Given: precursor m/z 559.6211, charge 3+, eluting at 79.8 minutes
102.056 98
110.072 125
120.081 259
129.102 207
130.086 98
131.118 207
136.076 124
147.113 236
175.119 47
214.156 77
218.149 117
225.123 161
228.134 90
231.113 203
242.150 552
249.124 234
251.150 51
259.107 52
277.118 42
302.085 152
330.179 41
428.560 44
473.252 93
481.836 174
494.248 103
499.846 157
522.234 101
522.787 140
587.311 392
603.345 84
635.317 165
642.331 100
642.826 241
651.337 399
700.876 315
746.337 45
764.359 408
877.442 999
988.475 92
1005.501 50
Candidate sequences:
* EFVQEVERAEELAK | very strong
Modifications: none; Elemental formula: C73H117N19O26; Calculated monoisotopic mass: 1675.8417 Da; Precursor mass error: -0.1 ppm; Explained intensity: 42%; Bonds covered: 7 of 13; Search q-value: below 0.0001; Precursor neutral mass: 1675.841 Da
Explained peaks: a1 = 102.06, imm(F) = 120.08, y1-H2O = 129.10, y1-NH3 = 130.09, y1 = 147.11, y2 = 218.15, a2 = 249.12, b2-H2O = 259.11, b2 = 277.12, y8++ = 473.25, y9++ = 522.79, y10++ = 587.31, y11-H2O++ = 642.33, y11-NH3++ = 642.83, y11++ = 651.34, y12++ = 700.88

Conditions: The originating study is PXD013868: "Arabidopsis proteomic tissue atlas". The specimen is from Arabidopsis thaliana. enzyme=trypsin. Spectra from Q Exactive HF, fragmentation method HCD.